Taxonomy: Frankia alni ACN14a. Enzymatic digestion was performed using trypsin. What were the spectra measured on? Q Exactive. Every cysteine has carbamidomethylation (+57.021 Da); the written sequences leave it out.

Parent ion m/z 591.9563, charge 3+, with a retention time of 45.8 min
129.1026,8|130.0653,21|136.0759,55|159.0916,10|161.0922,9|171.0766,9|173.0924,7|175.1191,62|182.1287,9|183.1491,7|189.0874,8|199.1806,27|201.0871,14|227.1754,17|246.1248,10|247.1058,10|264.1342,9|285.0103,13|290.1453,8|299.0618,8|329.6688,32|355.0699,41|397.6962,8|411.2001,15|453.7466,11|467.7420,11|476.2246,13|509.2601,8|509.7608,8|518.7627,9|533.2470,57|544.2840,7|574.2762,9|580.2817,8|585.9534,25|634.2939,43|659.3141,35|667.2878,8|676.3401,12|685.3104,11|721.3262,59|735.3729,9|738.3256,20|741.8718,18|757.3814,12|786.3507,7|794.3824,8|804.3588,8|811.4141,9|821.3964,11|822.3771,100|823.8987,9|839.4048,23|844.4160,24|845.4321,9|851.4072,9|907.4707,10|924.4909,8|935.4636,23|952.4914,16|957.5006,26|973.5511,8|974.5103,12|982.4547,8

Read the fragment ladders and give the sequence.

With a charge of 3+, the precursor at m/z 591.9563 amounts to 1772.847 Da as a neutral molecule.

y series, reading in from the C-terminus, initial value water plus a proton (19.018):
y1 175.1191: +156.1013 = R
y2 290.1453: +115.0262 = D
y3 476.2246: +186.0793 = W
y4 533.2470: +57.0224 = G
y5 634.2939: +101.0469 = T
y6 721.3262: +87.0323 = S
y7 822.3771: +101.0509 = T
y8 935.4636: +113.0865 = L/I
From the final y ion to the whole peptide (MH+): 838.39 = a gap that this step does not resolve

The b-ion series, read from the N-terminus, with a start of 1.007 (one proton):
b 676.3401: +675.3328 = a gap that this step does not resolve
b 839.4048: +163.0647 = Y
b 952.4914: +113.0866 = L/I

These singly charged ions give only part of the sequence: (675.3328 Da)YLTSTGWDR. Mass does not tell L from I, so L stands for either.

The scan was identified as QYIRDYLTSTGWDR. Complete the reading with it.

675.3328: QYIRD, 675.334 by calculation
Total: 1772.848 Da calculated, 1772.847 Da from the precursor.

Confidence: 0.99
Peak annotations: y1 +R (175.1191); y2 +D (290.1453); y3 +W (476.2246); y4 +G (533.2470); y5 +T (634.2939); y6 +S (721.3262); y7 +T (822.3771); y8 +L (935.4636); y12(2+) (741.8718); b5 (676.3401); b6 +Y (839.4048); b7 +L (952.4914); y7-18 (804.3588); b4-17 (544.2840); b5-17 (659.3141); b5-18(2+) (329.6688); b6-18 (821.3964); b6-18(2+) (411.2001); b7-18(2+) (467.7420); b8-17(2+) (518.7627); a2 (264.1342); a6 (811.4141); a7 (924.4909); parent-18(3+) (585.9534); int(TS-28) (161.0922); int(TS-18) (171.0766); int(TS) (189.0874); immonium Y (136.0759); immonium W (159.0916)